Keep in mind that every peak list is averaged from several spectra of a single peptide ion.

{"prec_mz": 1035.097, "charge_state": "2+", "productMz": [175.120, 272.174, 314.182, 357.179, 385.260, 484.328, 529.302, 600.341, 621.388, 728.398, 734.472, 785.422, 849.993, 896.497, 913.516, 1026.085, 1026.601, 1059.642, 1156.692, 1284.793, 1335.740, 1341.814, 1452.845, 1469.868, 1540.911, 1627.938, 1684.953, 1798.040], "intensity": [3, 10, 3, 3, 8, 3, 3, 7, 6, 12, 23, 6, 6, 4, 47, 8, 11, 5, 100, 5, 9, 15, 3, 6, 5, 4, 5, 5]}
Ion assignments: 175.12: y1, 272.17: y2, 314.18: internal-QGK, 385.26: y3, 484.33: y4, 529.30: b5, 600.34: b6, 621.39: y5, 728.40: b7, 734.47: y6, 785.42: b8, 849.99: y16 2+, 896.50: b9-NH3, 913.52: b9, 1026.60: prec-NH3 2+, 1059.64: y9, 1156.69: y10, 1284.79: y11, 1335.74: b13, 1341.81: y12, 1452.85: y13-NH3, 1469.87: y13, 1540.91: y14, 1627.94: y15, 1684.95: b16, 1798.04: b17
Sequence: IKEASAQGKPPLDIHVLPR (99%)
Molecular formula: C93H157N27O26 | Calculated monoisotopic mass: 2068.1793 Da | Share of listed intensity explained: 96% | Backbone bonds with an ion: 14 of 18 | Species: Escherichia coli | Order not shown by the fragments: I1-E3, P11-D13

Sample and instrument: Taxonomy: Escherichia coli. Fragmentation method: HCD.